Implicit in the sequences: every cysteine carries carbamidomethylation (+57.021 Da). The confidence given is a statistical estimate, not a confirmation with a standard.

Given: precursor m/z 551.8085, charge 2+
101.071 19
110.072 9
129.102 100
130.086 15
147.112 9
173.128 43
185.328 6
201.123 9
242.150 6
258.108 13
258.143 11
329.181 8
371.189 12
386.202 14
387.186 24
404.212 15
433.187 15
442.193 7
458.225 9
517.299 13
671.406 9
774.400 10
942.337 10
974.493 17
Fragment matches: 147.112 y1 +K; 404.212 y3 +QE; 517.299 y4 +I; 774.400 y6 +QE; 129.102 y1-H2O; 130.086 y1-NH3; 258.143 y2-H2O; 386.202 y3-H2O; 387.186 y3-NH3; 329.181 int(SLQ); 458.225 int(SLQE); 101.071 immonium Q
Rank 1: KSLQEIQEK (95%)
Calculated mass: 1101.6030 Da; Share of listed intensity explained: 61%; Bonds covered: 4 of 8; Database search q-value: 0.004; Protein match: DNA-directed RNA polymerase subunit alpha (rpoA, A0AA87THD9); Observed mass: 1101.602 Da

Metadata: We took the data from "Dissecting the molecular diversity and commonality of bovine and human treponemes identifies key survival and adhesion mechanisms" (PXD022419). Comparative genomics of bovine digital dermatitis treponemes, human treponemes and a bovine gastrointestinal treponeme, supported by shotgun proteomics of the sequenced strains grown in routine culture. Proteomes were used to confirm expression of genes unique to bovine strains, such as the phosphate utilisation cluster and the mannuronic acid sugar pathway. Recorded for this sample: material: cell pellet. The digest was prepared with trypsin. MS/MS acquired on Q Exactive.